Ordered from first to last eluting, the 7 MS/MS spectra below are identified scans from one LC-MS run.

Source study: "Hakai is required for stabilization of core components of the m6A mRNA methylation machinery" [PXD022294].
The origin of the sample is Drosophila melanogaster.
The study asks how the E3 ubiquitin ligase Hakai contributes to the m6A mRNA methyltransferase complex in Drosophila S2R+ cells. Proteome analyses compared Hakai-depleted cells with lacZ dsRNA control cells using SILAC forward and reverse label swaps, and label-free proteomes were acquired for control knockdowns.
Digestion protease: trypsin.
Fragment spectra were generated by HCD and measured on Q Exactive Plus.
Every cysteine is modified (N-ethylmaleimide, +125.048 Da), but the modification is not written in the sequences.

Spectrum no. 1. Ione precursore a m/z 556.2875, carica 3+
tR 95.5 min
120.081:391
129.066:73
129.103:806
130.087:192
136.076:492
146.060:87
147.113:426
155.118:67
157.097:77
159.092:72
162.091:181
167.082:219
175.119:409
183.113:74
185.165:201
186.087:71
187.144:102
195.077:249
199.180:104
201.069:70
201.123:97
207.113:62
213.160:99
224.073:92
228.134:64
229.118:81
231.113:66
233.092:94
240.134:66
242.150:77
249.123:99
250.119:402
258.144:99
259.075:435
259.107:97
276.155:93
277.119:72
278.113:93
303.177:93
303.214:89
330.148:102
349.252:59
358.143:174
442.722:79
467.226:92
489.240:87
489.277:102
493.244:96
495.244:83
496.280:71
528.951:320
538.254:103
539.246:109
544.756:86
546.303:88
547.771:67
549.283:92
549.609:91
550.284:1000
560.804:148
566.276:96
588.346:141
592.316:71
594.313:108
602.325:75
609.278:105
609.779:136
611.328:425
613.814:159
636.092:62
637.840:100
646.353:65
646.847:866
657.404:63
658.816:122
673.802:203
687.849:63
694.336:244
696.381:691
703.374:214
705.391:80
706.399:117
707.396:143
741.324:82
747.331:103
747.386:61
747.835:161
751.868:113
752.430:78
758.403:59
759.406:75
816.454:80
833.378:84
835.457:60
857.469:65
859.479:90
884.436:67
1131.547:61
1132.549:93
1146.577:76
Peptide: QM[+15.9949]VATERPTTLFEK
Posterior probability: 0.99
Also possible: -
Error: +0.6 ppm
Matched intensity: 42%
Cleavages seen: 9 of 13
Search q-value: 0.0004
Order not shown by the fragments: Q1-M2, P8-T10, L11-F12
Peak identities: 120.081 (imm. F); 129.103 (y1-H2O); 130.087 (y1-NH3); 147.113 (y1); 258.144 (y2-H2O); 259.075 (b2-NH3); 276.155 (y2); 358.143 (b3-NH3); 496.280 (y8^2+); 550.284 (precursor-H2O^3+); 560.804 (y9^2+); 566.276 (b10^2+); 602.325 (y10-H2O^2+); 611.328 (y10^2+); 613.814 (b11-H2O^2+); 637.840 (y11-H2O^2+); 646.847 (y11^2+); 696.381 (y12^2+); 751.868 (b13-H2O^2+); 835.457 (y7); 1131.547 (b10)

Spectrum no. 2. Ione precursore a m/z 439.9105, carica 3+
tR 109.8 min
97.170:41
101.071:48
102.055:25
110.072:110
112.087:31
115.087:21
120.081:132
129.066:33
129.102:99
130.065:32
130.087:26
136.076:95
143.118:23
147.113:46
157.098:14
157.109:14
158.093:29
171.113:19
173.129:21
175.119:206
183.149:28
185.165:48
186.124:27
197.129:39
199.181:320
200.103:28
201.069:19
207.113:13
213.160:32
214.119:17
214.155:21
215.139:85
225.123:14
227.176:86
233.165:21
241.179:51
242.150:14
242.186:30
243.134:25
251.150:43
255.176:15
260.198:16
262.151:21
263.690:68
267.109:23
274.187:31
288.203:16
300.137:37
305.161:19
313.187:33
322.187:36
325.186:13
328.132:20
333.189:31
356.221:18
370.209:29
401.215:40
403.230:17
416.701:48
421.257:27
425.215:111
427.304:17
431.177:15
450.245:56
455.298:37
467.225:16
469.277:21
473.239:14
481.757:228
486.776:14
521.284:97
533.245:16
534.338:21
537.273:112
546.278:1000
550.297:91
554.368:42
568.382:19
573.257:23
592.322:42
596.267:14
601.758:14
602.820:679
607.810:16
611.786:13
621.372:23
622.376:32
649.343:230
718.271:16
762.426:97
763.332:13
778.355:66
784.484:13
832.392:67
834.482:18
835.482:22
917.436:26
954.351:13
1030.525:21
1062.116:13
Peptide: LLELPREYER
Posterior probability: 0.99
Also possible: -
Error: +0.6 ppm
Matched intensity: 54%
Cleavages seen: 7 of 9
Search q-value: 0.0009
Order not shown by the fragments: P5-R6, Y8-E9
Peak identities: 102.055 (imm. E); 112.087 (imm. R-NH3); 136.076 (imm. Y); 157.109 (y1-H2O); 158.093 (y1-NH3); 175.119 (y1); 199.181 (a2); 215.139 (internal-LE-CO); 225.123 (internal-LE-H2O); 227.176 (b2); 243.134 (internal-LE); 356.221 (b3); 416.701 (y6-NH3^2+); 425.215 (y6^2+); 467.225 (y3); 473.239 (y7-NH3^2+); 481.757 (y7^2+); 537.273 (y8-H2O^2+); 546.278 (y8^2+); 596.267 (y4); 602.820 (y9^2+); 832.392 (y6-NH3)
Further peaks fit a co-eluting peptide: IKNVVLGAAQFR (3+), giving 242.186 (b2); 322.187 (y2); 450.245 (y3); 455.298 (b4); 521.284 (y4); 554.368 (b5); 592.322 (y5); 649.343 (y6); 762.426 (y7)

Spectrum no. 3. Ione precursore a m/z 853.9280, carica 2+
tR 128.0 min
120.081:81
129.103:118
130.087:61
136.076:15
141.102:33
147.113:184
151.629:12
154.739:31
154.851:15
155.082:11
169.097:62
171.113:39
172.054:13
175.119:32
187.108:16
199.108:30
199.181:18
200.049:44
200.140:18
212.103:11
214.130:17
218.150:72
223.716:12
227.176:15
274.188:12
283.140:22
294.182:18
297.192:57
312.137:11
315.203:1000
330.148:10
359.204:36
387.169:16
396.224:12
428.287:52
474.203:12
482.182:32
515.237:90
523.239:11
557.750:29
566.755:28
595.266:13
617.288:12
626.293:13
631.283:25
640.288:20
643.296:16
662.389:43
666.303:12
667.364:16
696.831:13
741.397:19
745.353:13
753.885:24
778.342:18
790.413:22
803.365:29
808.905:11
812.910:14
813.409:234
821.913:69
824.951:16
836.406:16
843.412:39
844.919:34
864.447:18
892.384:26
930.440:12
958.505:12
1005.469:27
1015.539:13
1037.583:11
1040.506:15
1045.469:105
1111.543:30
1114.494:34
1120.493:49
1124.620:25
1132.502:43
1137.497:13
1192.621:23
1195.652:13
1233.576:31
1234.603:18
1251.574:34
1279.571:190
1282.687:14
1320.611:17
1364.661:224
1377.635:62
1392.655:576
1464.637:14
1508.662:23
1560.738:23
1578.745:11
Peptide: GRWDQTVSDSFIPAK
Posterior probability: 0.99
Also possible: -
Error: -0.5 ppm
Matched intensity: 70%
Cleavages seen: 11 of 14
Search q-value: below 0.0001
Order not shown by the fragments: G1-R2, W3-D4, T6-V7
Peak identities: 120.081 (imm. F); 129.103 (y1-H2O); 130.087 (y1-NH3); 141.102 (internal-PA-CO); 147.113 (y1); 169.097 (internal-PA); 187.108 (internal-VS); 200.140 (y2-H2O); 214.130 (b2); 218.150 (y2); 297.192 (y3-H2O); 315.203 (y3); 428.287 (y4); 515.237 (b4); 523.239 (b9^2+); 557.750 (b10-H2O^2+); 566.755 (b10^2+); 631.283 (b11-H2O^2+); 640.288 (b11^2+); 643.296 (b5); 662.389 (y6); 696.831 (b12^2+); 745.353 (b13^2+); 843.412 (b7); 844.919 (precursor-H2O^2+); 864.447 (y8); 930.440 (b8); 1045.469 (b9); 1114.494 (b10-H2O); 1132.502 (b10); 1192.621 (y11); 1251.574 (a11); 1279.571 (b11); 1364.661 (a12); 1392.655 (b12); 1560.738 (b14)

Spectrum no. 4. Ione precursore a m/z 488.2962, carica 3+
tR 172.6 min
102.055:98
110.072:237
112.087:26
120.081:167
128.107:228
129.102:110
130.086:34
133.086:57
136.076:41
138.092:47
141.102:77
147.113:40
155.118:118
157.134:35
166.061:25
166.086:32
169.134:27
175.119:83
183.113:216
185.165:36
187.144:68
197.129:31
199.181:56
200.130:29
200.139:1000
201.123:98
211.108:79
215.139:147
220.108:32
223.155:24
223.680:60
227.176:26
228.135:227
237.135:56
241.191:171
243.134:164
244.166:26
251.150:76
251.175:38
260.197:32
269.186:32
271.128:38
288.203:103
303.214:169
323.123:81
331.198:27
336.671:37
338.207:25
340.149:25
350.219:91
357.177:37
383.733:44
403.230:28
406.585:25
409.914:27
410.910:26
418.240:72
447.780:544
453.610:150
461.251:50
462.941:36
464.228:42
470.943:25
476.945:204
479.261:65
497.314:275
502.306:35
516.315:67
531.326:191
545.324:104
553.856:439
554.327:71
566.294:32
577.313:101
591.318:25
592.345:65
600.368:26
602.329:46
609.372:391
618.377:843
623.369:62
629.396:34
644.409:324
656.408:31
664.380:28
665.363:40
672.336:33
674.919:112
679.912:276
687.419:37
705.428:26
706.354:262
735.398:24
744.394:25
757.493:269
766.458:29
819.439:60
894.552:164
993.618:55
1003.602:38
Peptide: NLEIVHLLLDRK
Posterior probability: 0.99
Also possible: -
Error: +0.0 ppm
Matched intensity: 60%
Cleavages seen: 11 of 11
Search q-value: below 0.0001
Order not shown by the fragments: none
Peak identities: 102.055 (imm. E); 110.072 (imm. H); 112.087 (imm. R-NH3); 129.102 (y1-H2O); 130.086 (y1-NH3); 147.113 (y1); 199.181 (internal-LL-CO); 200.139 (a2); 211.108 (b2-NH3); 215.139 (internal-LE-CO); 223.155 (internal-HL-CO); 227.176 (internal-LL); 228.135 (b2); 237.135 (internal-VH); 243.134 (internal-LE); 251.150 (internal-HL); 303.214 (y2); 340.149 (b3-NH3); 350.219 (internal-IVH); 357.177 (b3); 418.240 (y3); 447.780 (y7^2+); 479.261 (internal-EIVH); 497.314 (y8^2+); 531.326 (y4); 553.856 (y9^2+); 609.372 (y10-H2O^2+); 618.377 (y10^2+); 644.409 (y5); 674.919 (y11^2+); 757.493 (y6); 894.552 (y7); 993.618 (y8)

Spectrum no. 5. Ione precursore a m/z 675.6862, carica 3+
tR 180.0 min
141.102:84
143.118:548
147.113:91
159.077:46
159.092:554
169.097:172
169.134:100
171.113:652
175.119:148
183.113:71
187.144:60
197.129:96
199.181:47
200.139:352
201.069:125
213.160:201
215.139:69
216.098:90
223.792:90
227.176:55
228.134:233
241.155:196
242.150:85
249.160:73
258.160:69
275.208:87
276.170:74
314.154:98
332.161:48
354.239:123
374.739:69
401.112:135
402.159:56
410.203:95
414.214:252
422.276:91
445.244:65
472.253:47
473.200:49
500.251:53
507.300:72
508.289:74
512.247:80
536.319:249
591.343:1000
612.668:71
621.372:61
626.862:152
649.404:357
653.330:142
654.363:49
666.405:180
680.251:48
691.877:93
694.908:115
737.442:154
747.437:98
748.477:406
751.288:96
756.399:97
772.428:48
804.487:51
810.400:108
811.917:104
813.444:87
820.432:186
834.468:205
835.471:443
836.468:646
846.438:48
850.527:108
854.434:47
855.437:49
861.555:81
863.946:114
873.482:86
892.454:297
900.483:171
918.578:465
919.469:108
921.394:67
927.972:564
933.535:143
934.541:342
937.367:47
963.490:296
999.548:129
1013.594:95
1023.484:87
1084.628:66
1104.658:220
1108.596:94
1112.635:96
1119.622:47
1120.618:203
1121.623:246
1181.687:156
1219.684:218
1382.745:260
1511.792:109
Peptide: VAAGSQEYDWGIVLNFKK
Posterior probability: 0.99
Also possible: -
Error: +0.0 ppm
Matched intensity: 47%
Cleavages seen: 17 of 17
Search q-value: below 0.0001
Order not shown by the fragments: none
Peak identities: 143.118 (a2); 147.113 (y1); 159.092 (imm. W); 171.113 (b2); 200.139 (internal-LN-CO); 213.160 (internal-IV); 216.098 (internal-SQ); 228.134 (internal-LN); 242.150 (b3); 275.208 (y2); 276.170 (internal-FK); 374.739 (y6^2+); 402.159 (internal-GSQE); 422.276 (y3); 536.319 (y4); 649.404 (y5); 691.877 (y11^2+); 748.477 (y6); 756.399 (y12^2+); 811.917 (y13-NH3^2+); 820.432 (y13^2+); 855.437 (y14-NH3^2+); 861.555 (y7); 863.946 (y14^2+); 892.454 (y15^2+); 918.578 (y8); 919.469 (y16-NH3^2+); 921.394 (b9); 927.972 (y16^2+); 963.490 (y17^2+); 1104.658 (y9); 1219.684 (y10); 1382.745 (y11); 1511.792 (y12)

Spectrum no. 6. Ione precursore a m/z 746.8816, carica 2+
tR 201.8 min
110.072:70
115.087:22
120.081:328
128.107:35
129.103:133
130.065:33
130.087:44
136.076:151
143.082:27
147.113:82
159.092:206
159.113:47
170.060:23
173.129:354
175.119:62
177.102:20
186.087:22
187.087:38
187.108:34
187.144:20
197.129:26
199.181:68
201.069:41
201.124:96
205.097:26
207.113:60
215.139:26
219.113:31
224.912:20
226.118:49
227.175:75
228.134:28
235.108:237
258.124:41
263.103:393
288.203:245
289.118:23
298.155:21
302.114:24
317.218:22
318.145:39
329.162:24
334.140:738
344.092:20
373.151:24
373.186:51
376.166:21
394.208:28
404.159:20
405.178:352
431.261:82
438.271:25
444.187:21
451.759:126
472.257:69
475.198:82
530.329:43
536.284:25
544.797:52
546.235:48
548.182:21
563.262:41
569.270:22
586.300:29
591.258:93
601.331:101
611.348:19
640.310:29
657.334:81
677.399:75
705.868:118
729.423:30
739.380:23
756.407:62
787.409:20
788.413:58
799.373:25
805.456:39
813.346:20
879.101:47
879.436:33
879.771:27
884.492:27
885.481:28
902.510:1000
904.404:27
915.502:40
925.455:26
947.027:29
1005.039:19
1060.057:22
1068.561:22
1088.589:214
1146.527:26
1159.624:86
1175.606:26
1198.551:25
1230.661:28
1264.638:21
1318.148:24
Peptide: DFAAWPQFVNAVK
Posterior probability: 0.99
Also possible: -
Error: -1.6 ppm
Matched intensity: 62%
Cleavages seen: 10 of 12
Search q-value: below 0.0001
Order not shown by the fragments: D1-F2, A11-V12
Peak identities: 115.087 (internal-AA-CO); 120.081 (imm. F); 129.103 (y1-H2O); 130.087 (y1-NH3); 143.082 (internal-AA); 147.113 (y1); 159.092 (imm. W); 186.087 (internal-NA); 219.113 (internal-FA); 226.118 (internal-PQ); 235.108 (a2); 258.124 (internal-AW); 263.103 (b2); 317.218 (y3); 329.162 (internal-AAW); 334.140 (b3); 373.186 (internal-PQF); 405.178 (b4); 431.261 (y4); 451.759 (y8^2+); 472.257 (internal-PQFV); 530.329 (y5); 536.284 (y9-NH3^2+); 544.797 (y9^2+); 563.262 (a5); 586.300 (internal-PQFVN); 591.258 (b5); 657.334 (internal-PQFVNA); 677.399 (y6); 805.456 (y7); 885.481 (y8-NH3); 902.510 (y8); 1088.589 (y9); 1159.624 (y10); 1230.661 (y11)

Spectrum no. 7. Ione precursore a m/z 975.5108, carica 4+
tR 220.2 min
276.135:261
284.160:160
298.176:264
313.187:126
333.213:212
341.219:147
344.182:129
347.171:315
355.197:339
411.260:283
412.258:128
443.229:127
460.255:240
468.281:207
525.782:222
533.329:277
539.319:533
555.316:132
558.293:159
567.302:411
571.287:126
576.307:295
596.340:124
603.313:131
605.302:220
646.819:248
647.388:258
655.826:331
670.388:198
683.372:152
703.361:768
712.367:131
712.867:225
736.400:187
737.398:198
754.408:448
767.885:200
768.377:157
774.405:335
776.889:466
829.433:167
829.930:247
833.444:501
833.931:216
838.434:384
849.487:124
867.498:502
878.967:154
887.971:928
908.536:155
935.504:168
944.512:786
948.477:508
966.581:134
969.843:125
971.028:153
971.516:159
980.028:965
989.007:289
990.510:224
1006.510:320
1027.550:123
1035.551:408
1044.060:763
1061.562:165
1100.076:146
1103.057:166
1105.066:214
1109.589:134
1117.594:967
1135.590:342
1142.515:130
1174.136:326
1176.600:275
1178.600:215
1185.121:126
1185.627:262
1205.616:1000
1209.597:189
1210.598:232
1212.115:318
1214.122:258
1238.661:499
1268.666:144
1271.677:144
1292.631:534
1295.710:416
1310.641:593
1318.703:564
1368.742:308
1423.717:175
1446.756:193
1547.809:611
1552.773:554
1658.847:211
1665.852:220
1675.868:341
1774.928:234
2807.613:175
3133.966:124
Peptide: SPLLQGSALNCTLELFQALVQTQLSGLDYHSLVSK
Posterior probability: 0.98
Also possible: -
Error: -1.2 ppm
Matched intensity: 63%
Cleavages seen: 27 of 34
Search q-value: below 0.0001
Order not shown by the fragments: S1-L3, N10-C11, S25-G26, S31-L32, V33-K35
Peak identities: 276.135 (internal-FQ); 298.176 (b3); 313.187 (internal-QAL); 333.213 (y3); 341.219 (internal-LVQ); 344.182 (internal-TLE); 347.171 (internal-FQA); 411.260 (b4); 412.258 (internal-LLQG); 460.255 (internal-LFQA); 533.329 (y5); 539.319 (b5); 596.340 (b6); 603.313 (y11^2+); 670.388 (y6); 683.372 (b7); 736.400 (b8-H2O); 754.408 (b8); 774.405 (y14^2+); 829.433 (y15-H2O^2+); 829.930 (y15-NH3^2+); 833.444 (y7); 838.434 (y15^2+); 849.487 (b9-H2O); 867.498 (b9); 878.967 (y16-H2O^2+); 887.971 (y16^2+); 935.504 (y17-H2O^2+); 944.512 (y17^2+); 948.477 (y8); 971.516 (y18-NH3^2+); 980.028 (y18^2+); 1035.551 (y19-NH3^2+); 1044.060 (y19^2+); 1061.562 (y9); 1117.594 (y20^2+); 1174.136 (y21^2+); 1205.616 (y11); 1209.597 (b11); 1210.598 (b11 isotope); 1238.661 (y22^2+); 1292.631 (b12-H2O); 1310.641 (b12); 1318.703 (y12); 1423.717 (b13); 1446.756 (y13); 1547.809 (y14); 1552.773 (b14); 1658.847 (y15-NH3); 1665.852 (b15); 1675.868 (y15); 1774.928 (y16)